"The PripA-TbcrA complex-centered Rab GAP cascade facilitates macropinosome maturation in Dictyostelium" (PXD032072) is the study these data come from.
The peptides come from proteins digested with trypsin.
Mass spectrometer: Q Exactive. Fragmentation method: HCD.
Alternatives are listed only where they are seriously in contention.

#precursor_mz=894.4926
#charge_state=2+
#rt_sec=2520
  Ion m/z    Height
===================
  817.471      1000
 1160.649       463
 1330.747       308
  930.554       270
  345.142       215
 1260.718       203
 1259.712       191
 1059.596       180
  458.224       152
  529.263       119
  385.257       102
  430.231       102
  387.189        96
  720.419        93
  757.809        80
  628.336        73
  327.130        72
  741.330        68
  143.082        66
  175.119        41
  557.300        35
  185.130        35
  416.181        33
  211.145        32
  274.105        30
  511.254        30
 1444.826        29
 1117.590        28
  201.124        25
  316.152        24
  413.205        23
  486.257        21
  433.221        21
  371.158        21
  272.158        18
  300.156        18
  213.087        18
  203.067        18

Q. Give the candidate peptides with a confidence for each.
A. AASDIAVTELPPTHPIR [very high]

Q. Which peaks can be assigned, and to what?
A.
m/z 143.082: b2
m/z 175.119: y1
m/z 185.130: internal-IA
m/z 201.124: internal-VT
m/z 203.067: internal-SD
m/z 211.145: internal-LP
m/z 274.105: internal-ASD
m/z 300.156: internal-DIA
m/z 316.152: internal-SDI
m/z 327.130: b4-H2O
m/z 345.142: b4
m/z 385.257: y3
m/z 387.189: internal-ASDI
m/z 430.231: a5
m/z 433.221: internal-PPTH
m/z 458.224: b5
m/z 511.254: b6-H2O
m/z 529.263: b6
m/z 628.336: b7
m/z 720.419: y6
m/z 817.471: y7
m/z 930.554: y8
m/z 1059.596: y9
m/z 1160.649: y10
m/z 1259.712: y11
m/z 1260.718: y11 M+1
m/z 1330.747: y12